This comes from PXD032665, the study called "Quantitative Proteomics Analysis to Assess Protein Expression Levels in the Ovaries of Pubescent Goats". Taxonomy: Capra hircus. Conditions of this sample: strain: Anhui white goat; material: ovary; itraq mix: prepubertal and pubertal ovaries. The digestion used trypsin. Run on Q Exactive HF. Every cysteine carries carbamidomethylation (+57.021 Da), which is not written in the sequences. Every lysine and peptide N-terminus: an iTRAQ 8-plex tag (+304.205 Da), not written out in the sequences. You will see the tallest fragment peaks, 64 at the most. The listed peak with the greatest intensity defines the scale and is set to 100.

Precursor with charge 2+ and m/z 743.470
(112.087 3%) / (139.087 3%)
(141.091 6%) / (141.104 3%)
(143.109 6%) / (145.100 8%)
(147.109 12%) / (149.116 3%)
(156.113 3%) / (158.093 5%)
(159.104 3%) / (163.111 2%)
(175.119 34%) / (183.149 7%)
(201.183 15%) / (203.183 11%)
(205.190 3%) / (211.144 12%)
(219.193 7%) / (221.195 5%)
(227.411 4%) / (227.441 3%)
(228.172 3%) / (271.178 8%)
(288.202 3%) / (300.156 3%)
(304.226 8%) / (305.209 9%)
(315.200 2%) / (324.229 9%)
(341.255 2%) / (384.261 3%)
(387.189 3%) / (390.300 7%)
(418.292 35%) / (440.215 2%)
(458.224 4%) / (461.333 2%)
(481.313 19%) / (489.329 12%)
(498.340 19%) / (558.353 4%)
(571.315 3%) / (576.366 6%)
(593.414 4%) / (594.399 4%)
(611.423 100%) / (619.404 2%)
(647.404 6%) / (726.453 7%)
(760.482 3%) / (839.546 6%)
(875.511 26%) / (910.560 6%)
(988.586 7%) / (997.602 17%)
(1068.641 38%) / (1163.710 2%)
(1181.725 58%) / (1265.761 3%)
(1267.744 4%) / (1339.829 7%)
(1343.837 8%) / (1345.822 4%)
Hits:
1) LASALDLPLLR | 99%
Elemental formula: C61[13C]7H120N17[15N]O18
Monoisotopic mass: 1484.9233 Da
Share of listed intensity explained: 65%
Protein: WASH complex subunit 5 (WASHC5, A0A452EAS6)
Marked peaks:
611.42,y5
1068.64,y10
418.29,b1
175.12,y1
875.51,b6
498.34,y4
481.31,y4-NH3
997.60,y9
211.14,int. LP
489.33,b2
324.23,int. LPL
271.18,y2-NH3
390.30,a1
726.45,y6
183.15,int. LP-CO
988.59,b7
576.37,b3
647.40,b4
910.56,y8
839.55,y7
158.09,y1-NH3
558.35,b3-H2O
594.40,y5-NH3
760.48,b5
112.09,imm R-NH3
288.20,y2
387.19,int. SALD
300.16,int. ALD
384.26,y3-NH3
461.33,a2
619.40,a4